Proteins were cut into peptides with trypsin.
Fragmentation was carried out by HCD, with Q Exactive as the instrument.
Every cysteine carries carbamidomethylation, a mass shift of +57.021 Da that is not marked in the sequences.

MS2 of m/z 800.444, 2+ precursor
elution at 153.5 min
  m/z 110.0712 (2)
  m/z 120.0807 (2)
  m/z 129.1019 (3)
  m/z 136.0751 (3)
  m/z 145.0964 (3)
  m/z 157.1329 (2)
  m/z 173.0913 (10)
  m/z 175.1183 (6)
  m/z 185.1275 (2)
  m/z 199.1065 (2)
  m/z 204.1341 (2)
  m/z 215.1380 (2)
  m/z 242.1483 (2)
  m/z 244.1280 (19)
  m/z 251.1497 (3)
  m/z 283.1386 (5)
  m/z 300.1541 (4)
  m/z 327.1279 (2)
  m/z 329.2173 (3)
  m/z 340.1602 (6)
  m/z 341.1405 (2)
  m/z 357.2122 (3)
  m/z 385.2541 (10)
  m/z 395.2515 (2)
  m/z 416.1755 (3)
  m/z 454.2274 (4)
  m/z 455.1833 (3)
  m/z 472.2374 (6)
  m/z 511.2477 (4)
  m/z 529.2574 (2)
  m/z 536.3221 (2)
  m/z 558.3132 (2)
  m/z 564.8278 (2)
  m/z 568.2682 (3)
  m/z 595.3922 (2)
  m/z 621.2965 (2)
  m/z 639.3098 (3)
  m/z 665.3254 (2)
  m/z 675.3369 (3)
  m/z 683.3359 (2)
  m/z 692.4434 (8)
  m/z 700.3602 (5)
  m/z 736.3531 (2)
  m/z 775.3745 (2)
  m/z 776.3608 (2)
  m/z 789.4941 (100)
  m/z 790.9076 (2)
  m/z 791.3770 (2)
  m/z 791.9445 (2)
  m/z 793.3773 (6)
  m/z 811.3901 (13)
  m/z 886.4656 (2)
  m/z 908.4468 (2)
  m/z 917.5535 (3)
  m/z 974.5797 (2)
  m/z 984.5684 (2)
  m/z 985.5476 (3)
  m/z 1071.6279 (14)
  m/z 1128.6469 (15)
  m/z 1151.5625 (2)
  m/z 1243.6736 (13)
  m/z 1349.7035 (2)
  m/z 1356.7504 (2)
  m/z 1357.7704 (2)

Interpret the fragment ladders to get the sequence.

Neutral mass 1598.873 Da (precursor m/z 800.444, 2+).

In the y series, reading runs from the C-terminus and begins at water plus a proton (19.018):
y1 175.1183: +156.1005 = R
y3 385.2541: +210.1358 = a gap, perhaps L/I + P
y5 595.3922: +210.1381 = a gap, perhaps L/I + P
y6 692.4434: +97.0512 = P
y7 789.4941: +97.0507 = P
y8 917.5535: +128.0594 = Q
y9 974.5797: +57.0262 = G
y10 1071.6279: +97.0482 = P
y11 1128.6469: +57.0190 = G
y12 1243.6736: +115.0267 = D
y13 1356.7504: +113.0768 = L/I
Last y ion to whole peptide (MH+): 243.13 = a gap, perhaps D + K, or R + S

In the b series, reading runs from the N-terminus and begins at a proton (1.007):
b2 173.0913: +172.0840 = a gap, perhaps A + T
b3 244.1280: +71.0367 = A
b4 357.2122: +113.0842 = L/I
b5 472.2374: +115.0252 = D
b6 529.2574: +57.0200 = G
b8 683.3359: +154.0785 = a gap, perhaps G + P
b9 811.3901: +128.0542 = Q
b10 908.4468: +97.0567 = P

From these steps alone: (172.0840 Da)ALDGPGQPP(210.1381 Da)(210.1358 Da)R. I and L are not distinguished.

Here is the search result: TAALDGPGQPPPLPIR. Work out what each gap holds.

TA accounts for the 172.0840 gap (calc. 172.085).
PL accounts for the 210.1381 gap (calc. 210.137).
PI accounts for the 210.1358 gap (calc. 210.137).
The peptide's calculated mass is 1598.878 Da.

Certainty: confident
Fragment annotation: 175.1183 y1; 385.2541 y3; 595.3922 y5; 692.4434 y6; 789.4941 y7; 917.5535 y8; 974.5797 y9; 1071.6279 y10; 536.3221 y10^2+; 1128.6469 y11; 564.8278 y11^2+; 1243.6736 y12; 1356.7504 y13; 173.0913 b2; 244.1280 b3; 357.2122 b4; 472.2374 b5; 529.2574 b6; 683.3359 b8; 811.3901 b9; 908.4468 b10; 454.2274 b5-18; 511.2477 b6-18; 665.3254 b8-18; 793.3773 b9-18; 145.0964 a2; 329.2173 a4; 157.1329 internal AL-28; 185.1275 internal AL; 283.1386 internal PGQ; 300.1541 internal ALD; 327.1279 internal DGPG; 340.1602 internal GPGQ